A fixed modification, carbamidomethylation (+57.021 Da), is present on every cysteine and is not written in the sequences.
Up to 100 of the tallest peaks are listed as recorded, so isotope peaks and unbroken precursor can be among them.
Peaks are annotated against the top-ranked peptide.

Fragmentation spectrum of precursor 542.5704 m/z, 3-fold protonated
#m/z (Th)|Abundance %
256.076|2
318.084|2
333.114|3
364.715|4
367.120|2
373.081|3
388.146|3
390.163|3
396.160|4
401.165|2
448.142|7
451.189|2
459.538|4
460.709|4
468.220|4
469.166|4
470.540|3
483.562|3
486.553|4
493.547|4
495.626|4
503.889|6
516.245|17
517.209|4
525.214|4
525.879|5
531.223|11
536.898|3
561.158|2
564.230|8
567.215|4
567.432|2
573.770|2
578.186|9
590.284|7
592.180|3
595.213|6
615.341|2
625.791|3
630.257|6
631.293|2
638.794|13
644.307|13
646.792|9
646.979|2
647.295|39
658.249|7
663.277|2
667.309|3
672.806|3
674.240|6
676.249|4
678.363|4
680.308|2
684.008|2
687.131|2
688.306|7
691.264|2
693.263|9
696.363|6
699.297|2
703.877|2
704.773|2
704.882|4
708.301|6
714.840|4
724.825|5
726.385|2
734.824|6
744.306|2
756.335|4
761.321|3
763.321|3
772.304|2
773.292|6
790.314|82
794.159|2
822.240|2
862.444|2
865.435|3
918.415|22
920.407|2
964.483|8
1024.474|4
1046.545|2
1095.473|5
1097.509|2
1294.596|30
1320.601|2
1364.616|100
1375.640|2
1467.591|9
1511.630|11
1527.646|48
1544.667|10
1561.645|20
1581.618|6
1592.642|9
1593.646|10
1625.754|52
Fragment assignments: y11 at 1364.616, y6 at 790.314, y10(2+) at 647.295, y7 at 918.415, y8(2+) at 516.245, y10-NH3(2+) at 638.794, y12 at 1511.630, y5 at 693.263, b5-NH3 at 578.186, y4 at 564.230, b4 at 448.142, y6-NH3 at 773.292, b5 at 595.213, b6 at 708.301, y5-NH3 at 676.249, y12(2+) at 756.335, int PEY at 390.163, precursor-NH3(3+) at 536.898, b6-NH3 at 691.264, a6 at 680.308, y6-H2O at 772.304, y7-NH3(2+) at 451.189, y3 at 401.165
Leading candidate: NM[+15.9949]ADFIKPEYMHN (0.99)
PTMs: oxidation on M2
Calculated mass: 1624.7014 Da
Precursor error: -7.4 ppm
Intensity explained: 44%
Protein: Cytochrome c oxidase subunit 4, mitochondrial (PDIGIT_LOCUS7793, A0A9W4UHC9)
Residues: 191-203
Organism: Periconia digitata
Measured neutral mass: 1624.689 Da

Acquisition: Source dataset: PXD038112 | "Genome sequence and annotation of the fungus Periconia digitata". The specimen is from Periconia digitata. Experimental condition: strain: Y3 (CNCM I-4278); material: mycelium. Protease for the digest: trypsin. Data were collected on timsTOF Pro.